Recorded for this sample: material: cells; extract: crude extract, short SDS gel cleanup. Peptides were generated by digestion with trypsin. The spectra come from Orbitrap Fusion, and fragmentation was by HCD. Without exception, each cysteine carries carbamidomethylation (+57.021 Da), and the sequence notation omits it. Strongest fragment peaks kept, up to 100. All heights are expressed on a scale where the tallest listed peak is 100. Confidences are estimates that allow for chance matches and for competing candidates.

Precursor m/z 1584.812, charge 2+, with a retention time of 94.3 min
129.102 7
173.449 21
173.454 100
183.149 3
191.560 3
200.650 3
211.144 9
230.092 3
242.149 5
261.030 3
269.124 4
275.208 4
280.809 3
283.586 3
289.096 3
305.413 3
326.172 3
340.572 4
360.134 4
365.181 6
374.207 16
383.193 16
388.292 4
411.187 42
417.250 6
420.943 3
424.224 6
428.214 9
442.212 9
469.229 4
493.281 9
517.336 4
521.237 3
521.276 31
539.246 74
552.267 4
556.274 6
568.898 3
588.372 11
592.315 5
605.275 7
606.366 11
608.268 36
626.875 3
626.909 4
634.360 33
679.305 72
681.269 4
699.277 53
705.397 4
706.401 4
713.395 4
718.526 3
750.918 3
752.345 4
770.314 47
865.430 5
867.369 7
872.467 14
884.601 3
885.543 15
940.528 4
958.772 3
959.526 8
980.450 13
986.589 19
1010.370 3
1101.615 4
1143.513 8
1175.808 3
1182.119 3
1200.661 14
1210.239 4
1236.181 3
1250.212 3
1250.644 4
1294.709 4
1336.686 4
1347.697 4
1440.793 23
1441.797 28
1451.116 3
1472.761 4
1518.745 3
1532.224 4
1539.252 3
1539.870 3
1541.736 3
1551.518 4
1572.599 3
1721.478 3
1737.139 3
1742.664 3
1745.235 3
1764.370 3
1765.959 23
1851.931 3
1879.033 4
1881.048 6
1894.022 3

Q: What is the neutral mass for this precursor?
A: From (m/z − 1.00728) × 2 we get 3167.609 Da.

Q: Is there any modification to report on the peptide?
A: Yes, cyclisation to pyroglutamate on the N-terminus.

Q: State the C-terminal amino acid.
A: It is lysine (K).

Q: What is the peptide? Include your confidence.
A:
- [Gln->pyro-Glu]-QDALQCAPLYFLPEVPELDTPTVAEIKK, 0.99

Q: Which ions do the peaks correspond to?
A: {"y1-H2O": 129.102, "y2": 275.208, "internal-PEV": 326.172, "internal-QCA": 360.134, "internal-PLY": 374.207, "a4": 383.193, "y3": 388.292, "b4": 411.187, "internal-LYF": 424.224, "internal-DALQ": 428.214, "internal-CAPL": 442.212, "y4": 517.336, "b5-H2O": 521.237, "internal-PLYF": 521.276, "b5": 539.246, "internal-PEVPE": 552.267, "y5": 588.372, "internal-PLYFL": 634.360, "b6-H2O": 681.269, "b6": 699.277, "b7": 770.314, "b8": 867.369, "y8": 885.543, "b9": 980.450, "y9": 986.589, "y10": 1101.615, "b10": 1143.513, "y13": 1440.793, "y13 iso1": 1441.797, "y14": 1539.870, "y16": 1765.959, "y17": 1879.033}

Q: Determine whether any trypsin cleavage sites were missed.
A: Cleavage did not occur after K27; the total is 1.